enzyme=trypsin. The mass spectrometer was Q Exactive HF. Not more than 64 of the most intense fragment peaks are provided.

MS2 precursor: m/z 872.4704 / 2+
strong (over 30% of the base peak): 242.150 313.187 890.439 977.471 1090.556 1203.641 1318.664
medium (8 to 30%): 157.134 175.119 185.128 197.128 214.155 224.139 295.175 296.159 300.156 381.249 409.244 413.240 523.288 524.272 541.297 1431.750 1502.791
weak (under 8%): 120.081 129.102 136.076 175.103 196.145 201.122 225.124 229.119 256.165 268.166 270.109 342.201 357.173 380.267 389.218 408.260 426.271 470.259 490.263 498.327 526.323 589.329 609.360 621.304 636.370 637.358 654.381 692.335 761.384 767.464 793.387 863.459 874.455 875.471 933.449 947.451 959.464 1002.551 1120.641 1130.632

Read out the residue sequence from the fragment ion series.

At charge 2+, a precursor m/z of 872.4704 gives a neutral mass of 1742.926 Da.

y ions, from the C-terminus, starting at water plus a proton (19.018):
y1 175.119: +156.101 = R
y3 389.218: +214.099 = a gap that may be D + V (this step gives no order)
y4 490.263: +101.045 = T
y5 621.304: +131.041 = M
y6 692.335: +71.031 = A
y7 793.387: +101.052 = T
y8 890.439: +97.052 = P
y9 977.471: +87.032 = S
y10 1090.556: +113.085 = L/I
y11 1203.641: +113.085 = L/I
y12 1318.664: +115.023 = D
y13 1431.750: +113.086 = L/I
y14 1502.791: +71.041 = A
Step from the final y ion to the whole peptide (MH+): 241.14 = a gap that may be L/I + Q (this step gives no order)

We read the b series from the N-terminus, starting from a proton (1.007):
b2 242.150: +241.143 = a gap that may be L/I + Q (this step gives no order)
b3 313.187: +71.037 = A
b4 426.271: +113.084 = L/I
b5 541.297: +115.026 = D
b6 654.381: +113.084 = L/I
b7 767.464: +113.083 = L/I

What the steps support is {241.143}ALDLLSPTAMT{214.099}R; they leave the rest open. L is written for L/I.

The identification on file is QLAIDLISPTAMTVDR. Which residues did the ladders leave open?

241.143: QL, 241.143 by calculation
214.099: VD, 214.095 by calculation
Peptide mass: 1742.924 Da (calculated).

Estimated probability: 0.99
Peak assignments:
y9+ 977.471
y12+ 1318.664
y10+ 1090.556
y8+ 890.439
b3+ 313.187
b2+ 242.150
y11+ 1203.641
y1+ 175.119
y14+ 1502.791
int. LA-CO 157.134
a2+ 214.155
y13+ 1431.750
b5-NH3+ 524.272
b5-H2O+ 523.288
int. LA 185.128
int. AID 300.156
b3-H2O+ 295.175
b3-NH3+ 296.159
b4-NH3+ 409.244
b5+ 541.297
int. LAID 413.240
b2-H2O+ 224.139
int. ID 229.119
b6+ 654.381
precursor-H2O++ 863.459
b2-NH3+ 225.124
b6-H2O+ 636.370
b6-NH3+ 637.358
b4-H2O+ 408.260
y4+ 490.263
int. IDL 342.201
int. IS 201.122
b4+ 426.271
y5+ 621.304
y9-H2O+ 959.464
b7+ 767.464
y6+ 692.335
y7+ 793.387
y3+ 389.218